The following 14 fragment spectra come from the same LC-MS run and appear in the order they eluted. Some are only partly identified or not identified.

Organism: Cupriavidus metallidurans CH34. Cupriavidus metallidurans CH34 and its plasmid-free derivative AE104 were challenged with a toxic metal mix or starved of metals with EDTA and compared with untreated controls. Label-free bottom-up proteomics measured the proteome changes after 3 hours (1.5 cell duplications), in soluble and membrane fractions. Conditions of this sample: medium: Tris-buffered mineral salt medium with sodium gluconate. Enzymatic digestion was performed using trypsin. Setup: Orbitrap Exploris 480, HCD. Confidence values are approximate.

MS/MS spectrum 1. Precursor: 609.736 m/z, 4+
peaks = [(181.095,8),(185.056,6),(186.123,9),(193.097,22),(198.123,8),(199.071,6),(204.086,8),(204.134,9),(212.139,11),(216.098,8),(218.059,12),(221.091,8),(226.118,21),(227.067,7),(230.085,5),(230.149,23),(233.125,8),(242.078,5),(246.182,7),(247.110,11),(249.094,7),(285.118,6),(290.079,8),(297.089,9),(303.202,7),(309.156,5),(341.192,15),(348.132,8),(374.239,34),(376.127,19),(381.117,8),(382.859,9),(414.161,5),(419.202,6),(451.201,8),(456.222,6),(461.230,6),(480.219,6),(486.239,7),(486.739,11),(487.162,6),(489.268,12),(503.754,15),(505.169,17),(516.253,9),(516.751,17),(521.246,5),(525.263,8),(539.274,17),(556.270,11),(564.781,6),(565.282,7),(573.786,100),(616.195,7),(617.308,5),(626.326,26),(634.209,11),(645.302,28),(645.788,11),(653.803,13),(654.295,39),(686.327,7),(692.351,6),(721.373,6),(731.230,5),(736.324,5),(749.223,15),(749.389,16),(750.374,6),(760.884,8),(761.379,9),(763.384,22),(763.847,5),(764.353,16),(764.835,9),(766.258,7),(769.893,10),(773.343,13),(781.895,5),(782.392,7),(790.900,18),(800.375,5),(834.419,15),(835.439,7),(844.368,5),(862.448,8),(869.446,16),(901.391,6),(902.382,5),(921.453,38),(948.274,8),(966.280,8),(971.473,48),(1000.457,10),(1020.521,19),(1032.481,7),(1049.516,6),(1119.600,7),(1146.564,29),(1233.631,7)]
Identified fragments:
246.182 y2 +VK
303.202 y3 +G
374.239 y4 +A
489.268 y5 +D
626.326 y6 +H
763.384 y7 +H
834.419 y8 +A
921.453 y9 +S
461.230 y9(2+)
1049.516 y10 +Q
525.263 y10(2+)
1146.564 y11 +P
573.786 y11(2+)
382.859 y11(3+)
653.803 y12(2+) +C[+57.0215]
763.847 y14(2+) +GY
216.098 b3 +TGG
376.127 b4 +C[+57.0215]
505.169 b5 +E
634.209 b6 +E
966.280 b9 +DC[+57.0215]G
1032.481 y10-NH3
516.253 y10-H2O(2+)
516.751 y10-NH3(2+)
564.781 y11-H2O(2+)
487.162 b5-H2O
616.195 b6-H2O
731.230 b7-H2O
948.274 b9-H2O
348.132 a4
521.246 int(PQSAH)
565.282 y11-H2O(2+) iso1
764.353 y14(2+) iso1
Plausible peptides:
1. TGGC[+57.0215]EEDC[+57.0215]GYC[+57.0215]PQSAHHDAGVK at M+1 (moderate)

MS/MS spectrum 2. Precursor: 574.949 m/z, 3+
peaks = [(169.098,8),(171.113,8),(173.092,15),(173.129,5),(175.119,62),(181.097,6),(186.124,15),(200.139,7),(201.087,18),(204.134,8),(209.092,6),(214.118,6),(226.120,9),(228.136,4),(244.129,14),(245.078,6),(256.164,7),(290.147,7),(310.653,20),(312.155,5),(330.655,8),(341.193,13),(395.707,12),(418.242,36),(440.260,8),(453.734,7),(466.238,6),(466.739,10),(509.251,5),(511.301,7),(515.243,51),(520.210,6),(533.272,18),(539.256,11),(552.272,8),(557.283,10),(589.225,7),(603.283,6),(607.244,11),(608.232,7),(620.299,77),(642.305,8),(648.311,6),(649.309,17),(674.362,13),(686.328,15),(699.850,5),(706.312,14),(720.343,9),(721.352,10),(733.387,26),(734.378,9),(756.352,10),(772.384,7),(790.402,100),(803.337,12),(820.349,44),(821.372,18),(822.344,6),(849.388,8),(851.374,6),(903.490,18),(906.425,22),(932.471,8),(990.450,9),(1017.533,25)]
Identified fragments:
175.119 y1 +R
290.147 y2 +D
418.242 y3 +K
533.272 y4 +D
620.299 y5 +S
310.653 y5(2+)
733.387 y6 +I
790.402 y7 +G
395.707 y7(2+)
903.490 y8 +I
1017.533 y9 +N
244.129 b2 +KN[+0.9840]
520.210 b4 +EM[+15.9949]
607.244 b5 +S
706.312 b6 +V
820.349 b7 +N
990.450 b9 +IG
552.272 b10(2+) +I
603.283 y5-NH3
772.384 y7-H2O
226.120 b2-H2O
589.225 b5-H2O
642.305 b6-CH4SO
756.352 b7-CH4SO
803.337 b7-NH3
171.113 int(IG)
186.124 int(VN-CO)
200.139 int(NI-CO)
214.118 int(VN)
228.136 int(NI)
245.078 int(N[+0.9840]E)
Plausible peptides:
1. KN[+0.9840]EM[+15.9949]SVNIGISDKDR (very high)
Organism: Cupriavidus metallidurans

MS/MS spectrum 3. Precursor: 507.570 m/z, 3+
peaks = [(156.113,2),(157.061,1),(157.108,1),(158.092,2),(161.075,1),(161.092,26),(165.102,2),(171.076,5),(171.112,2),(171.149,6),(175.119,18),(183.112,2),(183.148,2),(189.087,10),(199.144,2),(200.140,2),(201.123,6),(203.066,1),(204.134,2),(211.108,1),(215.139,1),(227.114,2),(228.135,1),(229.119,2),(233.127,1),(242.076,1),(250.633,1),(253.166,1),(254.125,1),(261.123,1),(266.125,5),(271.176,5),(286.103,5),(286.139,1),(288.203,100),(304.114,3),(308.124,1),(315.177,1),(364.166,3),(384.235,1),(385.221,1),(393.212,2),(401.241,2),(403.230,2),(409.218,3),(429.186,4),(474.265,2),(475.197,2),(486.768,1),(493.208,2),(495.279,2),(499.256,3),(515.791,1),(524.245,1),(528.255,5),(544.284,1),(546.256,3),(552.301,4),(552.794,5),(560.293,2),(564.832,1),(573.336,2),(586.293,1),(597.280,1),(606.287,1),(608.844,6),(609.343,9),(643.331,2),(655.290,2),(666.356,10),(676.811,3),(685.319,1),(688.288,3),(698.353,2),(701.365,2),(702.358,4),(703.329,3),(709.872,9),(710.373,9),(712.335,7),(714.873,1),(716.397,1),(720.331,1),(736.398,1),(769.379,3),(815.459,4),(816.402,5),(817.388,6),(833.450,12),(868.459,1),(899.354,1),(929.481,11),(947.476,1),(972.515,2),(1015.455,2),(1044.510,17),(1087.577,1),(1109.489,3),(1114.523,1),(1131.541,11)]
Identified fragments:
204.134 y2 +GK
364.166 y3 +C[+57.0215]
493.208 y4 +E
606.287 y5 +I
720.331 y6 +N
266.125 b2 +[+57.0215]-AH
429.186 b3 +Y
528.255 b4 +V
688.288 b5 +C[+57.0215]
475.197 y4-H2O
816.402 y7-NH3
Plausible peptides:
1. [+57.0215]-AHYVC[+57.0215]LNIEC[+57.0215]GK (very low)
2. AH[+57.0215]YVC[+57.0215]LNIEC[+57.0215]GK (very low)
Same sequence; the site is what is uncertain.

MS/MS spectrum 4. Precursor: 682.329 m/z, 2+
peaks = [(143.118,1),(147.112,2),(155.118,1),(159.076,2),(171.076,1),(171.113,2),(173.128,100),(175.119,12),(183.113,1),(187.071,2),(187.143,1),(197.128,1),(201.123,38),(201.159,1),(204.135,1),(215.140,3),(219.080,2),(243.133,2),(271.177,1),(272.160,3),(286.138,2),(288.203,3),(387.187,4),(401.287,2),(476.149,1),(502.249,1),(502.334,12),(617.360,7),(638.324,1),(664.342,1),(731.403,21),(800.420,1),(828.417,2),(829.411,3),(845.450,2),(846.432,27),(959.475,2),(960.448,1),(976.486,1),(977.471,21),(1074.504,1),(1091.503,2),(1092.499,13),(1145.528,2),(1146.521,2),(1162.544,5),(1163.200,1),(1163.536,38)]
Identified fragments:
175.119 y1 +R
288.203 y2 +L
401.287 y3 +I
502.334 y4 +T
617.360 y5 +D
731.403 y6 +N
846.432 y7 +N[+0.9840]
977.471 y8 +M
1092.499 y9 +D
1163.536 y10 +A
201.123 b2 +TV
272.160 b3 +A
387.187 b4 +D
271.177 y2-NH3
828.417 y7-H2O
829.411 y7-NH3
960.448 y8-NH3
1145.528 y10-H2O
183.113 b2-H2O
173.128 a2
143.118 int(VA-CO)
159.076 int(AD-CO)
171.113 int(VA)
187.071 int(AD)
187.143 int(TI-CO)
197.128 int(TI-H2O)
215.140 int(TI)
286.138 int(VAD)
Plausible peptides:
1. TVADMN[+0.9840]NDTILR (very high)
Organism: Cupriavidus metallidurans

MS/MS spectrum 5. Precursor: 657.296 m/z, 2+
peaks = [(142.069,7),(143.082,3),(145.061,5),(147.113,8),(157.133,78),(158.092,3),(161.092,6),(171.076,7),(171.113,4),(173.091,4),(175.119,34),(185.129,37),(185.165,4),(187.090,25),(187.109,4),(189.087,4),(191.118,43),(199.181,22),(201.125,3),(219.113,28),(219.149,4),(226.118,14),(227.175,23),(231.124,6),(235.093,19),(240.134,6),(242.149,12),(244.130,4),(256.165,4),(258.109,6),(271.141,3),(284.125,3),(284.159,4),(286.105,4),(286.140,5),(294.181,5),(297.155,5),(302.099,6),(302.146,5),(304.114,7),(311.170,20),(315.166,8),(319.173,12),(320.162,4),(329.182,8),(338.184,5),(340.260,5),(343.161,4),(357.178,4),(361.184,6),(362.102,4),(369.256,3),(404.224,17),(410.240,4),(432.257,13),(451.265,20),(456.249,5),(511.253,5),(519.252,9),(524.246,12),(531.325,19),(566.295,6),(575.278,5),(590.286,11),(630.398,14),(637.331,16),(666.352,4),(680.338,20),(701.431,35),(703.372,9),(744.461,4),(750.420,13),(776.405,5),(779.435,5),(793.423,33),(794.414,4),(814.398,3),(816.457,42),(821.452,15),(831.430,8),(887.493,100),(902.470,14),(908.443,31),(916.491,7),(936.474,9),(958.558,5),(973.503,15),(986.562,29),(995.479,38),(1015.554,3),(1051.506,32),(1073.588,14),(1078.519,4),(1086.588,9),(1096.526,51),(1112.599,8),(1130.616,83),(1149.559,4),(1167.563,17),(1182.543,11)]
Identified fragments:
175.119 y1 +R
361.184 y3 +GE
524.246 y4 +Y
637.331 y5 +L
319.173 y5(2+)
750.420 y6 +L
821.452 y7 +A
936.474 y8 +D
1051.506 y9 +D
1182.543 y10 +M
158.092 y1-NH3
235.093 a2
Plausible peptides:
1. MMDDALLYGER (high)
Organism: Cupriavidus metallidurans

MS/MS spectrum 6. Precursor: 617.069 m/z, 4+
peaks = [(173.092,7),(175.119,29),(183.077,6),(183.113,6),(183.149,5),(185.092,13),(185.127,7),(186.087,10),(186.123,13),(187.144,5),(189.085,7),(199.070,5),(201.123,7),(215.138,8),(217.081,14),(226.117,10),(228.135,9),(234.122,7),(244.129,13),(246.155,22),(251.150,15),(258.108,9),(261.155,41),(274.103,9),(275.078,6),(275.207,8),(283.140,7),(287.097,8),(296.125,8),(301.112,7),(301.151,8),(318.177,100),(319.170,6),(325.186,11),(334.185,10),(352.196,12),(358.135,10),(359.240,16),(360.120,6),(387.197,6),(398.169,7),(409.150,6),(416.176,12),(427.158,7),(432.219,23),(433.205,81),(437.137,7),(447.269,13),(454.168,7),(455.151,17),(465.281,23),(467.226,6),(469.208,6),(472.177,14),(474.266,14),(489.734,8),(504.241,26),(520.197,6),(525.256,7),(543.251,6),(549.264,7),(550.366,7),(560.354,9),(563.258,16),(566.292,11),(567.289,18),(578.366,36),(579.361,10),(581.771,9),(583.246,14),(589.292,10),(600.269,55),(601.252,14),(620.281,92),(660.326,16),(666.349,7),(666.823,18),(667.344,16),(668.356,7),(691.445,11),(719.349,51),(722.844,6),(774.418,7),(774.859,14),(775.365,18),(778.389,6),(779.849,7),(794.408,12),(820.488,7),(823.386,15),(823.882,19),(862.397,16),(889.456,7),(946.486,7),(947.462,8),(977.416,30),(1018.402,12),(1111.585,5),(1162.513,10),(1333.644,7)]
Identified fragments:
175.119 y1 +R
246.155 y2 +A
359.240 y3 +I
474.266 y4 +D
589.292 y5 +D
660.326 y6 +A
775.365 y7 +D
862.397 y8 +S
977.416 y9 +D
581.771 y10(2+) +K[+57.0215]
666.823 y12(2+) +GL
774.859 y14(2+) +SE
823.386 y15(2+) +P
549.264 y15(3+)
251.150 b2 +IH
352.196 b3 +T
465.281 b4 +L
578.366 b5 +I
691.445 b6 +I
820.488 b7 +E
334.185 b3-H2O
447.269 b4-H2O
560.354 b5-H2O
550.366 a5
274.103 int(SEG)
823.882 y15(2+) iso1
Plausible peptides:
1. IHTLIIEPSEGLK[+57.0215]DSDADDIAR (high)
Organism: Cupriavidus metallidurans

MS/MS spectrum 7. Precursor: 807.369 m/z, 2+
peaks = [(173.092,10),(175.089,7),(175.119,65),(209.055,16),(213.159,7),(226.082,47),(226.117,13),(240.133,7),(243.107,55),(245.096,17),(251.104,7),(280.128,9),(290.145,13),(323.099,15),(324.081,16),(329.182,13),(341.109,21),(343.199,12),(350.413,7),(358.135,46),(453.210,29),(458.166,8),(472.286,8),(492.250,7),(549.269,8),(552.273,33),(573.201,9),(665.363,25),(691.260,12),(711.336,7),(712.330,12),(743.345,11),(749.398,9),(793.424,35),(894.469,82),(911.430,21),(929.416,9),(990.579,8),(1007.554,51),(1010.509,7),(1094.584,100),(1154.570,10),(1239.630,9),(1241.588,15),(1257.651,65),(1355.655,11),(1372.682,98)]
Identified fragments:
492.250 y4
549.269 y5 +G
712.330 y6 +Y
911.430 y8 +AQ
1010.509 y9 +V
1154.570 y11 +GS
1241.588 y12 +S
743.345 y14(2+) +PM[+15.9949]
226.117 b3 +AGP
453.210 b6-CH4SO
Plausible peptides:
1. AGPM[+15.9949]SGSVAQYGDMVK (high)
Organism: Cupriavidus metallidurans

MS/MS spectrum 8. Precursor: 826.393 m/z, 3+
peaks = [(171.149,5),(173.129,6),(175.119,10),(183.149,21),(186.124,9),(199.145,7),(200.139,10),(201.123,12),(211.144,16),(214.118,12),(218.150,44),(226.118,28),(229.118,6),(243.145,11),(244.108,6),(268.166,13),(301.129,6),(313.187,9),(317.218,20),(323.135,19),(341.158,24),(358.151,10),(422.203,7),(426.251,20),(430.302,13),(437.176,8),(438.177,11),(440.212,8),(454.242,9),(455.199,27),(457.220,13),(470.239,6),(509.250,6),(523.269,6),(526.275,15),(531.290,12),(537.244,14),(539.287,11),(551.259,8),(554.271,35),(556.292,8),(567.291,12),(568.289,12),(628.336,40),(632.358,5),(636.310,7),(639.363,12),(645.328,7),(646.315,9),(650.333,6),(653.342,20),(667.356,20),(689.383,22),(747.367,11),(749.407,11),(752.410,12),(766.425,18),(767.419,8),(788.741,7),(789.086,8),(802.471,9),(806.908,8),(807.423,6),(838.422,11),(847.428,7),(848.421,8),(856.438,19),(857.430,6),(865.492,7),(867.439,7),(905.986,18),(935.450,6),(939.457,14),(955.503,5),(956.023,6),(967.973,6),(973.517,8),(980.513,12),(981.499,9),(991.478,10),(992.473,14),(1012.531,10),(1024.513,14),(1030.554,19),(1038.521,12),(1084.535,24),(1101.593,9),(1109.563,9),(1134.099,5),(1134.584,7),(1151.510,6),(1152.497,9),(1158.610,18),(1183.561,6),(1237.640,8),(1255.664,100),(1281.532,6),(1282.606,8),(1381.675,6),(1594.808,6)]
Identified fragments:
175.119 y1 +R
531.290 y4 +NLE
646.315 y5 +N[+0.9840]
747.367 y6 +T
848.421 y7 +T
935.450 y8 +S
992.473 y9 +G
1152.497 y10 +C[+57.0215]
1281.532 y11 +E
211.144 b2 +IP
838.422 b8-NH3
183.149 a2
Plausible peptides:
1. IPLMQNGTIDIEC[+57.0215]GSTTN[+0.9840]NLER (moderate)
2. IPLMQN[+0.9840]GTIDIEC[+57.0215]GSTTNNLER (very low)
Same sequence; the site is what is uncertain.
Organism: Cupriavidus metallidurans

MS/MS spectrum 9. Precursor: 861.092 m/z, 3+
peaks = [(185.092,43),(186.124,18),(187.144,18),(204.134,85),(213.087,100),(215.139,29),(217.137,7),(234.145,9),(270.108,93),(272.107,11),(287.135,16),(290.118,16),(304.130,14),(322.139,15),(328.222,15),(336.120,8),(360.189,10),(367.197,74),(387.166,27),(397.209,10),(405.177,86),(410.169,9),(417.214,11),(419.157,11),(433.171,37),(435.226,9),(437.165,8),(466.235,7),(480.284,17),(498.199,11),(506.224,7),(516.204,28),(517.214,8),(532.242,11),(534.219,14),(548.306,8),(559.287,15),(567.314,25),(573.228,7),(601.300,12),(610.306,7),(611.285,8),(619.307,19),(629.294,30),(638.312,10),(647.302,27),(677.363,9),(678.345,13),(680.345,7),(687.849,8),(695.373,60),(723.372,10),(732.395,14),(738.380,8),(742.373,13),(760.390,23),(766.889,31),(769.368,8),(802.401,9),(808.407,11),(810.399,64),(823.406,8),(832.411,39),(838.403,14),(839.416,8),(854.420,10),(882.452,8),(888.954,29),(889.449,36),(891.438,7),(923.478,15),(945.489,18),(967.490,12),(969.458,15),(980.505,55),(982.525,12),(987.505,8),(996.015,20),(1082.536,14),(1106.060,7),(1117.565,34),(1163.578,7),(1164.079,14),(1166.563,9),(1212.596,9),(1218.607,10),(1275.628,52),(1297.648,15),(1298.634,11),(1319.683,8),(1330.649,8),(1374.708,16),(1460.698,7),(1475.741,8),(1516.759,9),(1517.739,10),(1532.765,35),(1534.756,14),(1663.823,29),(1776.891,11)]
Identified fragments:
204.134 y2 +GK
367.197 y3 +Y
480.284 y4 +L
567.314 y5 +S
695.373 y6 +Q
810.399 y7 +N[+0.9840]
923.478 y8 +I
980.505 y9 +G
1117.565 y10 +H
559.287 y10(2+)
1218.607 y11 +T
1275.628 y12 +G
638.312 y12(2+)
1374.708 y13 +V
687.849 y13(2+)
1475.741 y14 +T
738.380 y14(2+)
1532.765 y15 +G
766.889 y15(2+)
1663.823 y16 +M
832.411 y16(2+)
1776.891 y17 +L
888.954 y17(2+)
945.489 y18(2+) +L
996.015 y19(2+) +T
1106.060 y21(2+) +GY
1163.578 y22(2+) +D
808.407 y23(3+) +P
186.124 y2-H2O
677.363 y6-H2O
678.345 y6-NH3
601.300 y11-NH3(2+)
823.406 y16-H2O(2+)
987.505 y19-NH3(2+)
410.169 b5-H2O
573.228 b6-H2O
185.092 int(PD-CO)
187.144 int(TL-CO)
213.087 int(PD)
215.139 int(TL)
270.108 int(PDG)
272.107 int(MGT-H2O)
290.118 int(MGT)
304.130 int(GYT-H2O)
322.139 int(GYT)
328.222 int(TLL)
336.120 int(DGY)
433.171 int(PDGY)
435.226 int(GYTL)
437.165 int(DGYT)
534.219 int(PDGYT)
647.302 int(PDGYTL)
889.449 y17(2+) iso1
1164.079 y22(2+) iso1
Plausible peptides:
1. SAPDGYTLLMGTVGTHGIN[+0.9840]QSLYGK (very high)
Organism: Cupriavidus metallidurans

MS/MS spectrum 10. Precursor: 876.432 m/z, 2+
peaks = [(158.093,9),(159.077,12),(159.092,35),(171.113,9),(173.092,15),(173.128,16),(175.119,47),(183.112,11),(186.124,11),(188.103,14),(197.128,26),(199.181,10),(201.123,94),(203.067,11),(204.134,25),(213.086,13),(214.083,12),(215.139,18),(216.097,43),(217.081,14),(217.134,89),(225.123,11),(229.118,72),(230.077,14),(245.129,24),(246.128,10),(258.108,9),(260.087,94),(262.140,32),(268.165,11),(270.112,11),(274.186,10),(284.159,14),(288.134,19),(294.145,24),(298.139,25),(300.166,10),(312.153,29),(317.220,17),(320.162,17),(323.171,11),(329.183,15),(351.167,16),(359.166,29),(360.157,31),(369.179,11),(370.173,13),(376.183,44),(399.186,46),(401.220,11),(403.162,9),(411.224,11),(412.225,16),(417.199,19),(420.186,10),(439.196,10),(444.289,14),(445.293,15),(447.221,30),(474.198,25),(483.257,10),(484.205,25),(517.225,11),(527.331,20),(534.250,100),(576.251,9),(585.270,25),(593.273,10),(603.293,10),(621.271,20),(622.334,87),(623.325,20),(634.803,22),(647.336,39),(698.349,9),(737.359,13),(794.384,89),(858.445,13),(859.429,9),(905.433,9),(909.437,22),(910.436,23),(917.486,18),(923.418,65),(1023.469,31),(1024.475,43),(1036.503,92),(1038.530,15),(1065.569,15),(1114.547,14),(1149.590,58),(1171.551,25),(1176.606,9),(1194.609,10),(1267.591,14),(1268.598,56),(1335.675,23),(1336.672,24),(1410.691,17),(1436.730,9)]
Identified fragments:
175.119 y1 +R
274.186 y2 +V
622.334 y5 +GYQ
737.359 y6 +N[+0.9840]
794.384 y7 +G
923.418 y8 +E
1036.503 y9 +L
1149.590 y10 +L
1335.675 y11 +W
1436.730 y12 +T
203.067 b2 +DS
417.199 b4 +LT
158.093 y1-NH3
298.139 b3-H2O
399.186 b4-H2O
585.270 b5-H2O
698.349 b6-H2O
230.077 int(GN[+0.9840]G)
401.220 int(LTW)
159.092 Imm-W
1336.672 y11 iso1
Plausible peptides:
1. DSLTWLLEGN[+0.9840]GYQVR (very high)
Organism: Cupriavidus metallidurans

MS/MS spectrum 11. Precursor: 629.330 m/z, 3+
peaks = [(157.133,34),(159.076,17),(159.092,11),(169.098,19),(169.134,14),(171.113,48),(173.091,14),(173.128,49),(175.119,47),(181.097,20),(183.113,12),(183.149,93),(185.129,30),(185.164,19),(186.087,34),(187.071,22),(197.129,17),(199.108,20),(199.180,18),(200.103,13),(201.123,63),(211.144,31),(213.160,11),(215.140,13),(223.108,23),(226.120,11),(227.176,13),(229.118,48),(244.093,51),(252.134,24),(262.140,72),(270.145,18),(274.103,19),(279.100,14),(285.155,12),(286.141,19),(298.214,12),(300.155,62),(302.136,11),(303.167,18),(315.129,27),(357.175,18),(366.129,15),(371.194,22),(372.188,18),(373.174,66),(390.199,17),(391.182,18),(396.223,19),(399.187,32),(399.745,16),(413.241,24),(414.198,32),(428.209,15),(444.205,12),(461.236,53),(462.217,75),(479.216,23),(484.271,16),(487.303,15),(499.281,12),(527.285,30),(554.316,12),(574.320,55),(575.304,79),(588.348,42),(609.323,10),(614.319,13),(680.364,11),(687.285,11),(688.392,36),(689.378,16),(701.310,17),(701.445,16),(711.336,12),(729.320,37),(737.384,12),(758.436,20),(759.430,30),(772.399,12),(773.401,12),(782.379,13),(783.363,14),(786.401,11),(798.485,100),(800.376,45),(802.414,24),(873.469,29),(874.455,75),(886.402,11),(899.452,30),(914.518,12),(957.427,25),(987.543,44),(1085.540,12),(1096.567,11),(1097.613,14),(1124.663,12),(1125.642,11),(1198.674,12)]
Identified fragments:
262.140 y2 +DK
391.182 y3 +Q[+0.9840]
462.217 y4 +A
575.304 y5 +L
688.392 y6 +I
759.430 y7 +A
874.455 y8 +D
987.543 y9 +L
680.364 y13(2+)
171.113 b2 +VA
286.141 b3 +D
414.198 b4 +Q
527.285 b5 +I
614.319 b6 +S
800.376 b8 +DA
899.452 b9 +V
373.174 y3-H2O
444.205 y4-H2O
711.336 b7-H2O
782.379 b8-H2O
783.363 b8-NH3
274.103 int(SDA)
298.214 int(AIL)
300.155 int(LDA)
315.129 int(ADQ)
413.241 int(LDAI)
Plausible peptides:
1. VADQISDAVLDAILAQ[+0.9840]DK (low)

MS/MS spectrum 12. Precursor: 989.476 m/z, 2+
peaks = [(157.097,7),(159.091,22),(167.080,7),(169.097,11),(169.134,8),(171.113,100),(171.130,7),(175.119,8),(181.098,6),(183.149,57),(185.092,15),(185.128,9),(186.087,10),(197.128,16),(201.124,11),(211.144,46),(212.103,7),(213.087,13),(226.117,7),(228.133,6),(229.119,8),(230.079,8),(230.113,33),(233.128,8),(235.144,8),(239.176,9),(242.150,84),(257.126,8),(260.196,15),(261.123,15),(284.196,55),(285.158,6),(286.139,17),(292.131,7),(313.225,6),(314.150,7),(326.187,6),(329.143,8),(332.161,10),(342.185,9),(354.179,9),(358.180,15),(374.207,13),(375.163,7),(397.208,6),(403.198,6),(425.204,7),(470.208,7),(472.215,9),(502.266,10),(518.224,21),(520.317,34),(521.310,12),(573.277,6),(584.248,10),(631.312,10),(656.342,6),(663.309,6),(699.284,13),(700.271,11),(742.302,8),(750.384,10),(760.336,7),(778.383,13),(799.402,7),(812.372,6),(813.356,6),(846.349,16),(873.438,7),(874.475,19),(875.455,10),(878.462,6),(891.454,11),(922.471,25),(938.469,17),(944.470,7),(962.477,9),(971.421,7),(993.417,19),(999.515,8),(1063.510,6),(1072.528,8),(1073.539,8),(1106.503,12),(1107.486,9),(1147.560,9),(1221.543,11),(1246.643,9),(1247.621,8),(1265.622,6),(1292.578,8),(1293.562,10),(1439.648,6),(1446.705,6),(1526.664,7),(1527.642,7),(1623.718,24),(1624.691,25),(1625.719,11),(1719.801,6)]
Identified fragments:
470.208 y3 +C[+57.0215]YK
584.248 y4 +N
699.284 y5 +N[+0.9840]
846.349 y6 +F
993.417 y7 +F
1106.503 y8 +I
1221.543 y9 +D
1292.578 y10 +A
1439.648 y11 +F
1526.664 y12 +S
1623.718 y13 +P
812.372 y13(2+)
171.113 b2 +AV
284.196 b3 +I
521.310 b6-H2O
314.150 int(PSF-H2O)
332.161 int(PSF)
403.198 int(APSF)
518.224 int(PSFAD)
631.312 int(PSFADI)
Plausible peptides:
1. AVIAPSFADIFFN[+0.9840]NC[+57.0215]YK (high)
2. AVIAPSFADIFFNN[+0.9840]C[+57.0215]YK (very low)
Same sequence; the site is what is uncertain.
Organism: Cupriavidus metallidurans

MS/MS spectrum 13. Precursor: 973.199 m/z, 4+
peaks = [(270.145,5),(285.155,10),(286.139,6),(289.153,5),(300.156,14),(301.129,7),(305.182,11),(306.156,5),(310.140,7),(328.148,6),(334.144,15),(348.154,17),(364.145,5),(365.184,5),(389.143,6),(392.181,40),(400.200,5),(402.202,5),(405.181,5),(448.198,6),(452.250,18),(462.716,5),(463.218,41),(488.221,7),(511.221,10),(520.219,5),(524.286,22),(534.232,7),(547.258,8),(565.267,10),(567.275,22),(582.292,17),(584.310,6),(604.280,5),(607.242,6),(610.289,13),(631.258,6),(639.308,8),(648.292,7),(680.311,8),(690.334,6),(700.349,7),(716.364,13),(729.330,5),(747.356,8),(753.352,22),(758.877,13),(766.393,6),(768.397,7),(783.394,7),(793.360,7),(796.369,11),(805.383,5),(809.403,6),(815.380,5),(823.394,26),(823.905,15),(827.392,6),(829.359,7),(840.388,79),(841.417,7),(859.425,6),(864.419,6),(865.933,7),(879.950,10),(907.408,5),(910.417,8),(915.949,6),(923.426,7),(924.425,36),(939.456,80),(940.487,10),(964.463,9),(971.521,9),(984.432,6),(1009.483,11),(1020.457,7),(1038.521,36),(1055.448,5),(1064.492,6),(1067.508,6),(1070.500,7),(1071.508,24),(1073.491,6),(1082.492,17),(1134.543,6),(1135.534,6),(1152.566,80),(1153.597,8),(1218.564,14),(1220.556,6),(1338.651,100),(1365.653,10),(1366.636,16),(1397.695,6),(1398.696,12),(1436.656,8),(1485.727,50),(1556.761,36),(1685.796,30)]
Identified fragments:
524.286 y4
639.308 y5 +N[+0.9840]
827.392 y7 +GM
924.425 y8 +P
462.716 y8(2+)
1071.508 y9 +F
1218.564 y10 +F
1365.653 y11 +F
1436.656 y12 +A
1152.566 y21(2+)
1685.796 y32(2+)
334.144 b3 +ADF
405.181 b4 +A
607.242 b6 +DS
829.359 b17(2+)
907.408 y8-NH3
823.905 y14-H2O(2+)
1366.636 b14-H2O
984.432 b20-NH3(2+)
1055.448 b22-NH3(2+)
285.155 int(NAV)
300.156 int(IDA)
Plausible peptides:
1. ADFADSIDANAVHGSDAPETAAVEVAFFFPGMN[+0.9840]VYSR (high)
Organism: Cupriavidus metallidurans

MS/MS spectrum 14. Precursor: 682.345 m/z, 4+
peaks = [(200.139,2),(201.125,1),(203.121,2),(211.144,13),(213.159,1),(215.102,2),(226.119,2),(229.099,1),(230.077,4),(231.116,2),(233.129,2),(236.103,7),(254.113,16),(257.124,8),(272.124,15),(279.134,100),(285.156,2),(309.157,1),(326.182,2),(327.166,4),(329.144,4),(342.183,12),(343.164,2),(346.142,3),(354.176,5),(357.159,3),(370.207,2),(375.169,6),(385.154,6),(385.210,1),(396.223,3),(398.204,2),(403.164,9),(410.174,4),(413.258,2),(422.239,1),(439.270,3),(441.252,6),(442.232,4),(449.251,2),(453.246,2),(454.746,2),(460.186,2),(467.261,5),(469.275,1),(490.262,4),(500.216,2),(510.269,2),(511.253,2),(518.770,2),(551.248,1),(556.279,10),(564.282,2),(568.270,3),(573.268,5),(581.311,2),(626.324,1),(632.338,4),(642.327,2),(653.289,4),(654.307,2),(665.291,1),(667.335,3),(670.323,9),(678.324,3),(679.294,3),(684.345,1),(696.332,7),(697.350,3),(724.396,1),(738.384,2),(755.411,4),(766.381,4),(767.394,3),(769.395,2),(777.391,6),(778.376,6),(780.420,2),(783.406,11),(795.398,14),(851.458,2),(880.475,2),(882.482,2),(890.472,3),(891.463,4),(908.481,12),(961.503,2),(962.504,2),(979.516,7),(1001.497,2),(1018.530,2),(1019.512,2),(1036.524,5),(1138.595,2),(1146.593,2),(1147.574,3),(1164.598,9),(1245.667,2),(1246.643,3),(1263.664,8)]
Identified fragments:
279.134 y2 +PY
410.174 y3 +M
354.176 b5
467.261 b6 +L
696.332 b8 +ND
795.398 b9 +V
908.481 b10 +L
979.516 b11 +A
1164.598 b13 +GQ
1263.664 b14 +V
449.251 b6-H2O
564.282 b7-NH3
678.324 b8-H2O
777.391 b9-H2O
778.376 b9-NH3
890.472 b10-H2O
891.463 b10-NH3
961.503 b11-H2O
962.504 b11-NH3
1018.530 b12-H2O
1019.512 b12-NH3
1146.593 b13-H2O
1147.574 b13-NH3
1245.667 b14-H2O
1246.643 b14-NH3
326.182 a5
203.121 int(MV-CO)
211.144 int(PI)
213.159 int(VL)
215.102 int(DV)
226.119 int(AGP)
229.099 int(MP)
230.077 int(ND)
231.116 int(MV)
254.113 int(PSS-H2O)
257.124 int(AGQ)
272.124 int(PSS)
285.156 int(GQV)
329.144 int(NDV)
342.183 int(PIM)
346.142 int(MVD)
370.207 int(LAGQ)
385.210 int(LPSS)
396.223 int(PALN)
403.164 int(PSSM)
441.252 int(VPIM)
442.232 int(LNDV)
460.186 int(MVDN)
500.216 int(PSSMP)
511.253 int(PALND)
556.279 int(PIMVD)
670.323 int(PIMVDN)
Plausible peptides:
1. GAGPALNDVLAGQVPIMVDNLPSSMPY (high)
Organism: Cupriavidus metallidurans